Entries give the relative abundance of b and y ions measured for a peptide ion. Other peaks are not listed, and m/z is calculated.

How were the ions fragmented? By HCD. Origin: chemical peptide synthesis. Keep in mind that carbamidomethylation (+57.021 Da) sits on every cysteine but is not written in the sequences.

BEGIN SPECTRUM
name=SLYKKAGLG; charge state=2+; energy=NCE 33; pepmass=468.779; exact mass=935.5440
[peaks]
189.123 = 11 y2
201.123 = 47 b2
246.145 = 2 y3
287.190 = 3 y6++
346.211 = 2 b6++
364.187 = 2 b3
368.721 = 72 y7++
425.263 = 26 y8++
431.263 = 2 b8++
445.277 = 75 y5
573.372 = 83 y6
620.377 = 2 b5
691.414 = 4 b6
736.435 = 100 y7
748.435 = 5 b7
849.519 = 2 y8
END SPECTRUM

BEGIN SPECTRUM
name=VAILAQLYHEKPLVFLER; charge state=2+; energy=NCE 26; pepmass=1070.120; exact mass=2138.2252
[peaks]
596.377 = 33 b6
709.461 = 33 b7
873.519 = 100 y7
1001.614 = 33 y8
1130.657 = 33 y9
1138.625 = 67 b10
1266.720 = 33 b11
1267.716 = 100 y10
1430.779 = 100 y11
1543.863 = 33 y12
END SPECTRUM

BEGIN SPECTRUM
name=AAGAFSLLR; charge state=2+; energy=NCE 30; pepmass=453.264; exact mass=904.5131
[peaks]
143.081 = 31 b2
175.119 = 10 y1
200.103 = 36 b3
271.140 = 8 b4
288.203 = 5 y2
318.197 = 6 y5++
401.287 = 9 y3
488.319 = 41 y4
635.388 = 65 y5
706.425 = 14 y6
763.446 = 100 y7
834.483 = 9 y8
END SPECTRUM

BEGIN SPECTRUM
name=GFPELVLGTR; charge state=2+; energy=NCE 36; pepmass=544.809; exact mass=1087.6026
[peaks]
175.119 = 10 y1
205.097 = 5 b2
276.167 = 2 y2
302.150 = 1 b3
333.188 = 27 y3
442.764 = 29 y8++
446.272 = 50 y4
544.277 = 1 b5
545.341 = 58 y5
658.425 = 100 y6
787.467 = 60 y7
884.520 = 55 y8
END SPECTRUM